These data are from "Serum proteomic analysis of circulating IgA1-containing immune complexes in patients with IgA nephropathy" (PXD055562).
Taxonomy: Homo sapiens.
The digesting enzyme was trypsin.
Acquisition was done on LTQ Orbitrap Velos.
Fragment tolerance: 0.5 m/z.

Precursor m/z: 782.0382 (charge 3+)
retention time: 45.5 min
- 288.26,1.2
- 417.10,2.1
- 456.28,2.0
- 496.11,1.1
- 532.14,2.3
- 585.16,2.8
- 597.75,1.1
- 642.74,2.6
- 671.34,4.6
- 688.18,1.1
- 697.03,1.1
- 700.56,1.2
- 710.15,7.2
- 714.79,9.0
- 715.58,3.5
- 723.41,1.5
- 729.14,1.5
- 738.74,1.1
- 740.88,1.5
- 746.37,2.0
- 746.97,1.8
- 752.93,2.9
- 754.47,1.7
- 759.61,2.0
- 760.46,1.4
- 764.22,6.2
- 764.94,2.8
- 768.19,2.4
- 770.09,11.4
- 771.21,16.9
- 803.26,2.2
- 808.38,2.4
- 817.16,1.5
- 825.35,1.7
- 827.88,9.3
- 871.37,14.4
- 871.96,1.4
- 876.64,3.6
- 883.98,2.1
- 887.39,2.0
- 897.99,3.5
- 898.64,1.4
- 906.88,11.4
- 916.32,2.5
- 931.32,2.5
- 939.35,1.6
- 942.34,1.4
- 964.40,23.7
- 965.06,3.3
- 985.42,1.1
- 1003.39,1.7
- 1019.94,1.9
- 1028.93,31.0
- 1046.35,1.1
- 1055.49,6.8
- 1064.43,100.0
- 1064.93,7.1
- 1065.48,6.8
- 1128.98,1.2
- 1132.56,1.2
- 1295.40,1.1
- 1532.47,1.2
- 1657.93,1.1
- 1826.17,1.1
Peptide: SEAEDASLLSFMQGYMKHATK
Match probability: 99%
Chemical formula: C101H158N26O34S2
Error: +2.2 ppm
Share of listed intensity explained: 71%
Backbone bonds with an ion: 10 of 20
From protein: Apolipoprotein C-III (APOC3, P02656)
Species: Homo sapiens
Specificity: one end was not made by the enzyme
Annotated peaks: y19²⁺ at 1064.43, y18²⁺ at 1028.93, y17²⁺ at 964.40, y13²⁺ at 771.21, y15²⁺ at 871.37, y16²⁺ at 906.88, y14²⁺ at 827.88, y12²⁺ at 714.79, y19³⁺ at 710.15, y19-H2O²⁺ at 1055.49, y11²⁺ at 671.34, y16-H2O²⁺ at 897.99, b6-H2O at 585.16, b9 at 916.32, b5 at 532.14, b8 at 803.26, b4 at 417.10, y4 at 456.28